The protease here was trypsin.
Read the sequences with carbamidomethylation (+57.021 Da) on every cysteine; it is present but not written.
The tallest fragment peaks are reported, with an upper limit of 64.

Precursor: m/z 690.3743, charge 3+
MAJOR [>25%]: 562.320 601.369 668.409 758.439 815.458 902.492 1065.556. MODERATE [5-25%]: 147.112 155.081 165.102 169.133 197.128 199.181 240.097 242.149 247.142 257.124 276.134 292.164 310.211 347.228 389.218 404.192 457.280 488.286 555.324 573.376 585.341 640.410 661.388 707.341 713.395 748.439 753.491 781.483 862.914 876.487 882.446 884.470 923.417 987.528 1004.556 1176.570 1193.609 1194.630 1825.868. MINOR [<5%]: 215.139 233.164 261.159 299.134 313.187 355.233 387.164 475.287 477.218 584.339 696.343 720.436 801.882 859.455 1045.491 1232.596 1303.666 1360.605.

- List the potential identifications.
  1. KYPVLFQQYSGPVSQTVK, 0.99

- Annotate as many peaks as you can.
  - y1, 147.112
- internal GP, 155.081
- internal PV-28, 169.133
- internal PV, 197.128
- internal LF-28, 233.164
- internal QQ, 257.124
- internal LF, 261.159
- internal FQ, 276.134
- b2, 292.164
- internal PVL, 310.211
- y3, 347.228
- b3, 389.218
- internal FQQ, 404.192
- y4-18, 457.280
- y4, 475.287
- b4, 488.286
- y5, 562.320
- a5, 573.376
- b5-17, 584.339
- internal PVLFQ, 585.341
- b5, 601.369
- y6, 661.388
- internal PVLFQQ, 713.395
- b6, 748.439
- y7, 758.439
- y8, 815.458
- y9, 902.492
- b8-17, 987.528
- b8, 1004.556
- y10, 1065.556
- y11, 1193.609
- y12-18, 1303.666

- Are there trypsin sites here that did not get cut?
  The count is 1, after K1.